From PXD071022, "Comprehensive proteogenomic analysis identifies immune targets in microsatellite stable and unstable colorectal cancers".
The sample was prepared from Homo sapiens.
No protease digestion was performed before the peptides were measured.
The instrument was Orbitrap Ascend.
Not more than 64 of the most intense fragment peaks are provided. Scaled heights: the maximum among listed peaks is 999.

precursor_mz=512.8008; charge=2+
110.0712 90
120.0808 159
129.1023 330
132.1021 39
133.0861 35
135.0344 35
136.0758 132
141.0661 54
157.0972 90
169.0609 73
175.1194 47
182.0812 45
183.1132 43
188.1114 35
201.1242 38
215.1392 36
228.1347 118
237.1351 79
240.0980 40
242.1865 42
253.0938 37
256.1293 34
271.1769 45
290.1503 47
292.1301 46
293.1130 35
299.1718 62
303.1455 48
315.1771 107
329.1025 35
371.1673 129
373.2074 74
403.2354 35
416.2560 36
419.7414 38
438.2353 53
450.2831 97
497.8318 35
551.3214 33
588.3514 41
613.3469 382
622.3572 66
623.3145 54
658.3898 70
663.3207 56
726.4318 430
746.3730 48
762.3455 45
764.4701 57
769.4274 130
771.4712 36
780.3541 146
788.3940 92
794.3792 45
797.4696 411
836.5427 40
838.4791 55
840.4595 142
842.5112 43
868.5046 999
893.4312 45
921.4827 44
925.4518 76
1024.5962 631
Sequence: GVAALYKFR
Assignment confidence: very high
Modifications: none
Chemical formula: C49H77N13O11
Precursor error: +0.5 ppm
Bonds covered: 6 of 8
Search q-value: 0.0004
Taxon: Homo sapiens
Measured neutral mass: 1023.587 Da
Residues the ladder does not order: G1-V2, K7-F8
Peak assignments:
120.0808  F immonium
129.1023  a2
136.0758  Y immonium
157.0972  b2
175.1194  y1
228.1347  b3
271.1769  a4
299.1718  b4
450.2831  y3
613.3469  y4
726.4318  y5
797.4696  y6
868.5046  y7
1024.5962  precursor
Probably mixed in: NAAFALKQY, charge 2, m/z 513.28; its peaks: y1 182.0812, y3 438.2353, y4 551.3214, y5 622.3572, y6 769.4274, y7 840.4595